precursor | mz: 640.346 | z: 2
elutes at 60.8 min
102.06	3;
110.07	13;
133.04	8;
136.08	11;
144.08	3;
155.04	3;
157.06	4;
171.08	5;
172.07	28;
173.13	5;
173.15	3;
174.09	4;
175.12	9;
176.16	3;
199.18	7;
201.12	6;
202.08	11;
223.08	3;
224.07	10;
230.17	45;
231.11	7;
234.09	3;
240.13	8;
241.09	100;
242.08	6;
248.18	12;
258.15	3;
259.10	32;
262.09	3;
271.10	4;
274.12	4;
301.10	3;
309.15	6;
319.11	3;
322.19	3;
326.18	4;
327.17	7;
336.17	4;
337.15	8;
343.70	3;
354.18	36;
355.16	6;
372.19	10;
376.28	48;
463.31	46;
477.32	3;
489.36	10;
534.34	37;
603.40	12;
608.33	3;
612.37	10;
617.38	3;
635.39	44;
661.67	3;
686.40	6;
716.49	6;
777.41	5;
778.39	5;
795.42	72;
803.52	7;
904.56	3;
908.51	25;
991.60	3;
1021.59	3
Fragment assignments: 376.28 -> y_1 | 463.31 -> y_2 | 534.34 -> y_3 | 635.39 -> y_4 | 795.42 -> y_5 | 908.51 -> y_6 | 1021.59 -> y_7 | 172.07 -> b_2 | 259.10 -> b_3 | 372.19 -> b_4 | 617.38 -> y_4-H2O | 777.41 -> y_5-H2O | 778.39 -> y_5-NH3 | 155.04 -> b_2-NH3 | 241.09 -> b_3-H2O | 242.08 -> b_3-NH3 | 354.18 -> b_4-H2O | 355.16 -> b_4-NH3 | 144.08 -> a_2 | 231.11 -> a_3 | 173.13 -> internal SL-CO | 201.12 -> internal SL | 234.09 -> internal C[Carbamidomethyl]T-CO | 240.13 -> internal GSL-H2O | 258.15 -> internal GSL | 262.09 -> internal C[Carbamidomethyl]T | 274.12 -> internal IC[Carbamidomethyl] | 133.04 -> imm C(cam) | 230.17 -> tag ion
Match: NGSLIC[Carbamidomethyl]TASK[TMT6plex] (confidence 99%)
PTMs: carbamidomethylation on C6 and a TMT 6/10/11-plex tag on K10
Monoisotopic mass: 1278.6805 Da
Cleavages seen: 8 of 9
From protein: Coronin-1C (Coro1c, Q9WUM4)
Residues: 185-194
Observed mass: 1278.677 Da

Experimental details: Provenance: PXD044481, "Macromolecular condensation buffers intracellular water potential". The sample analysed here came from Mus musculus. Conditions of this sample: material: primary lung fibroblasts; tmt channels: control, hypoosmotic, hyperosmotic, low temperature, high temperature (duplicates) mixed in one run. The sample was digested using trypsin. Instrument: Q Exactive; fragmentation: HCD.